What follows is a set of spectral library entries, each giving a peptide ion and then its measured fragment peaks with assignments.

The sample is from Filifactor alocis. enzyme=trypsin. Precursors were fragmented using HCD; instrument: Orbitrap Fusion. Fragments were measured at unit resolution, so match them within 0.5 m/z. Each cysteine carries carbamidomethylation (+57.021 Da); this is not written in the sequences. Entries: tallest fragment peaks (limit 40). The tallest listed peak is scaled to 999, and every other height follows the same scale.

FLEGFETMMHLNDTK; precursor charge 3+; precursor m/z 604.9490
- 233.11	999 <a2>
- 753.25	450
- 882.27	445
- 727.31	339 <y6>
- 261.03	326 <b2>
- 248.11	314 <y2>
- 200.85	283
- 767.88	263 <y13-H2O(2+)>
- 712.33	259 <y12(2+)>
- 1090.51	253 <y9>
- 754.30	229
- 833.65	222 <y14(2+) or b14(2+)>
- 205.08	219
- 776.98	216 <y13(2+)>
- 883.17	212
- 768.86	203
- 763.39	195
- 815.29	193
- 858.36	193 <y7>
- 546.01	190 <y9(2+)>
- 592.61	185
- 234.20	172
- 963.36	167
- 437.28	167
- 157.13	153
- 230.31	152
- 1091.40	146 <y9 M+1>
- 590.20	146 <y5>
- 728.24	146 <y6 M+1>
- 146.99	143 <y1>
- 247.27	139
- 565.09	136
- 229.10	135
- 777.79	133
- 561.43	132
- 175.09	130
- 583.75	129
- 716.14	127
- 1220.45	126
- 477.19	125 <y4>
ID confidence: very high